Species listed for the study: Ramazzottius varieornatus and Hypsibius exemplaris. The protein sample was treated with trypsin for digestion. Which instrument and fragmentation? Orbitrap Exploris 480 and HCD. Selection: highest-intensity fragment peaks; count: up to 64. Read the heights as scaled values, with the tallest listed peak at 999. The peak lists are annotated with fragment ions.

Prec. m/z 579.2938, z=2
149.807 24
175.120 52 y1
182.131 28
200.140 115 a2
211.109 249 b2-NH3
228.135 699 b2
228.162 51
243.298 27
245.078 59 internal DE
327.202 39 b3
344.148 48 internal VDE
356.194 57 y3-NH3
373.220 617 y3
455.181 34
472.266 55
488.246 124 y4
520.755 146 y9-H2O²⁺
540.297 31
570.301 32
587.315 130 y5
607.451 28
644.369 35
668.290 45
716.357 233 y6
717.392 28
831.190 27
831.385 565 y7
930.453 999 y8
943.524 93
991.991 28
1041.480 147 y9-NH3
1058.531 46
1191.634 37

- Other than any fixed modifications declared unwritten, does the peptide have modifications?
  No, none.

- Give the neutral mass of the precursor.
  1156.573 Da, obtained as 2 × (m/z − 1.00728).

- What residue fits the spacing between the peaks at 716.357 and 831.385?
  The spacing of 115.028 matches aspartate (D), whose residue mass is 115.027.

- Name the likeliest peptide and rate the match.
  VQVDEVDPTR
Certainty: confident

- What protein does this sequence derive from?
  Secreted protein (BV898_09026, A0A1W0WNR3, Hypsibius exemplaris), residues 110 to 119.

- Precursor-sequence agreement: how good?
  Taking 579.2935 as the calculated m/z, the error equals +0.5 ppm.

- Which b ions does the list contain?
  b2 and b3.

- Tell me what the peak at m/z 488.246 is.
  The ion observed at m/z 488.246 is y4. It represents the last 4 residues (DPTR), charge 1+.